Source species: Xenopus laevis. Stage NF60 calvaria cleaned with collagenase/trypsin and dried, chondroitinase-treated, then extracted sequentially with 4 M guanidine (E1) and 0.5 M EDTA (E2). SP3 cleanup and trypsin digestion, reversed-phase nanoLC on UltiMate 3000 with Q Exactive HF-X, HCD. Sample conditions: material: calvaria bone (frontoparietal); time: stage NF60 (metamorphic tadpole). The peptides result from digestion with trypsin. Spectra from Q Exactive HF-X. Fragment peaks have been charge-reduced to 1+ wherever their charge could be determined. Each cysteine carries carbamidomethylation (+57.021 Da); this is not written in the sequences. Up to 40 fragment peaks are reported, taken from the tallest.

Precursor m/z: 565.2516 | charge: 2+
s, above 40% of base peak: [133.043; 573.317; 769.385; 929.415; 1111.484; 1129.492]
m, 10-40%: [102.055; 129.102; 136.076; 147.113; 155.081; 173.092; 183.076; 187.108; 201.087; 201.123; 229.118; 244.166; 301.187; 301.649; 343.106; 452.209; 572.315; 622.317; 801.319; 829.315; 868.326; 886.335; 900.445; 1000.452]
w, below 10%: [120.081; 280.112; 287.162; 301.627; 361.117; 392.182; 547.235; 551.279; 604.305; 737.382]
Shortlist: {"EACFAVEGPK with a sodium ion in place of a proton (+21.982 Da) (unlocalised)": "strong"}
Organism: Bos taurus; Measured neutral mass: 1128.489 Da
Matched peaks: {"a1": 102.06, "F immonium": 120.08, "y1-18": 129.10, "C(cam) immonium": 133.04, "y1": 147.11, "internal-GP": 155.08, "a2": 173.09, "b2-18": 183.08, "b2": 201.09, "y2": 244.17, "y3": 301.19, "b3-18": 343.11, "b3": 361.12, "y4": 452.21, "y5": 551.28, "y6-18": 604.31, "y6": 622.32, "y7": 769.39, "a7": 801.32, "b7": 829.32, "b8-18": 868.33, "b8": 886.34, "y8": 929.42, "y9": 1000.45, "p": 1129.49}